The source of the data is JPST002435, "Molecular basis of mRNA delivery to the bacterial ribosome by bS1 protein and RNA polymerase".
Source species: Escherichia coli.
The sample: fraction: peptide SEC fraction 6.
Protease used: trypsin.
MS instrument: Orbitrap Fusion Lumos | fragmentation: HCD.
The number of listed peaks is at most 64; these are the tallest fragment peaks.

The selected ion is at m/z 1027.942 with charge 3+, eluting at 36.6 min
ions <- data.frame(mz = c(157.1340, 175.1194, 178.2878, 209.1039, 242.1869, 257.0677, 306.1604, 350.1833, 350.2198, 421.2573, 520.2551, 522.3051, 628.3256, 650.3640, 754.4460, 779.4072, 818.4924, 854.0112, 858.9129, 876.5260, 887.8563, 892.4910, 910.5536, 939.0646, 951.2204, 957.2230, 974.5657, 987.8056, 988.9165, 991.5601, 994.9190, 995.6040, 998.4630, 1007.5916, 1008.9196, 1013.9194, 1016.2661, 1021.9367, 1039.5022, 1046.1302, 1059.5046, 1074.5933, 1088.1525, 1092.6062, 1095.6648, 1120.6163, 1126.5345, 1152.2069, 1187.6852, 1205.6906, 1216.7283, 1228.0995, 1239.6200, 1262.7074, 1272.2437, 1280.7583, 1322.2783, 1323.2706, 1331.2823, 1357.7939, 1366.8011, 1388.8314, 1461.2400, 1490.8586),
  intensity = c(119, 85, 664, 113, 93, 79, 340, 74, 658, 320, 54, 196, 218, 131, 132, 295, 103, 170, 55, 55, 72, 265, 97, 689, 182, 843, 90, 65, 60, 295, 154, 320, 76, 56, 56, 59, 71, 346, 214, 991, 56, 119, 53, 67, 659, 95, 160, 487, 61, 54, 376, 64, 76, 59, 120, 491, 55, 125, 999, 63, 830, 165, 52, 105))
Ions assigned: y1 at 175.12; y2 at 306.16; y13(2+) at 754.45; y14(2+) at 818.49; y15(2+) at 854.01; y16(2+) at 910.55; y17(2+) at 939.06; y18(2+) at 995.60; y19(2+) at 1046.13; y20(2+) at 1095.66; y21(2+) at 1152.21; y22(2+) at 1216.73; y23(2+) at 1280.76; y24(2+) at 1331.28; y25(2+) at 1366.80; y26(3+) at 957.22; y27(3+) at 994.92; b3 at 350.22; b4 at 421.26; b5 at 522.31; b6 at 650.36; b7 at 779.41; b8 at 892.49; b9 at 991.56; b10 at 1092.61; b11 at 1205.69; b12 at 1262.71; b26(2+) at 1388.83; y13-NH3 at 1490.86; y23-NH3(2+) at 1272.24; y24-H2O(2+) at 1322.28; b10-H2O at 1074.59; b11-H2O at 1187.69; b13-H2O at 1357.79; precursor-H2O(3+) at 1021.94; internal-HA at 209.10
Peptide candidates: {"VLHATQELVTLGLAKPILIGRPNVIEMR": "confident, 99%"}
PTMs: none
Elemental formula: C139H241N39O37S
Monoisotopic mass: 3080.7896 Da
Intensity explained: 78%
Protein match: NADP-dependent malic enzyme (maeB, P76558)
Location: 455-482
Observed mass: 3080.804 Da
Residues the ladder does not order: P16-E26